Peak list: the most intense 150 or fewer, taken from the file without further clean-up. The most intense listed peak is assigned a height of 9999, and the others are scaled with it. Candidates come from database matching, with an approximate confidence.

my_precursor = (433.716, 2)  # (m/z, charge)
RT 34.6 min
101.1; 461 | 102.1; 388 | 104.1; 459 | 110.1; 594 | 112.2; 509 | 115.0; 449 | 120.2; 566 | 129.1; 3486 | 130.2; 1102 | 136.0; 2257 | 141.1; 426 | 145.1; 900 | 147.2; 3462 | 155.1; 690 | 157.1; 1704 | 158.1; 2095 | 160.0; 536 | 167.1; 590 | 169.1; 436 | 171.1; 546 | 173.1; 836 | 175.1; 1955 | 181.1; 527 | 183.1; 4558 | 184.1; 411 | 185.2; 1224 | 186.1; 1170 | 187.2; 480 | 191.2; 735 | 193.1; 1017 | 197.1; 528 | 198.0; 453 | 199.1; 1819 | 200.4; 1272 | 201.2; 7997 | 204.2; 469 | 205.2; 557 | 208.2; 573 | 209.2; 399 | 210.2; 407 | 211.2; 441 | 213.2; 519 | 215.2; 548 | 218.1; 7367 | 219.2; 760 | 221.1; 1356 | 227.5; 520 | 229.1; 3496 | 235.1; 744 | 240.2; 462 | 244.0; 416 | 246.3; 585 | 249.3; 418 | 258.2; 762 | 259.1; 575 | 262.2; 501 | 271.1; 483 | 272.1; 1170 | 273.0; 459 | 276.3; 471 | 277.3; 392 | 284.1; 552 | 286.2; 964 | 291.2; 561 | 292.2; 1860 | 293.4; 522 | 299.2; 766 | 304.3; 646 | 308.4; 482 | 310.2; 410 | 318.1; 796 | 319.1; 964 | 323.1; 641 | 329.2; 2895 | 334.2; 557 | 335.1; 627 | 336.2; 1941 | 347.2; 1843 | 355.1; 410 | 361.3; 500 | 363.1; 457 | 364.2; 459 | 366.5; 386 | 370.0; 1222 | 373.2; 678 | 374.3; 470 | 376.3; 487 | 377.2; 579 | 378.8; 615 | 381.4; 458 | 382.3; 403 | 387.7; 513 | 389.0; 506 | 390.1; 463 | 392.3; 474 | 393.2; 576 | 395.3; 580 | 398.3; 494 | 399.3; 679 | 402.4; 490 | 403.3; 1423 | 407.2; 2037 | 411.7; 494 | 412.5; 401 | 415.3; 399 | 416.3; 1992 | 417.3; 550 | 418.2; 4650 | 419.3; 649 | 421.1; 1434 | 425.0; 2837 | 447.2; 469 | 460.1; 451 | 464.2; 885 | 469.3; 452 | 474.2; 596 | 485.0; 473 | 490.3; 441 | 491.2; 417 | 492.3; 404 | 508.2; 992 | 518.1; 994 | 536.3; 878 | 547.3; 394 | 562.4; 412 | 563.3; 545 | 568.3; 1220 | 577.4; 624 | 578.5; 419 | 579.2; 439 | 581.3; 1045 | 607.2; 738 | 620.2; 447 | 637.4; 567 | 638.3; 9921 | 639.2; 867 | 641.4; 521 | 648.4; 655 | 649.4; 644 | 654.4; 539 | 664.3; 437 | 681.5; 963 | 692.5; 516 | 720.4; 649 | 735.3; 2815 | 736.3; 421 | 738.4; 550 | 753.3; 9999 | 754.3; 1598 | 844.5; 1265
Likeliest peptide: LDGYAEAK (confident, 99%)
Modified residues: none | Intensity explained: 42% | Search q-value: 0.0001 | Observed mass: 865.417 Da | Residues the ladder does not order: none
Interpreted peaks: 129.1 is y1-H2O | 136.0 is imm Y | 147.2 is y1 | 201.2 is a2 | 218.1 is y2 | 229.1 is b2 | 286.2 is b3 | 329.2 is y3-H2O | 347.2 is y3 | 418.2 is y4 | 419.3 is y4 isotope | 425.0 is precursor-H2O 2+ | 563.3 is y5-H2O | 581.3 is y5 | 638.3 is y6 | 639.2 is y6 isotope | 720.4 is b7 | 735.3 is y7-H2O | 753.3 is y7 | 754.3 is y7 isotope

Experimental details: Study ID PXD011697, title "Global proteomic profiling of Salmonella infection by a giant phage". Biological source: Salmonella phage SPN3US. The sample: material: cells; medium: M9CA medium with glucose. Protease: trypsin. Run on Orbitrap Fusion Lumos. Fragment m/z values are accurate only to about 0.5.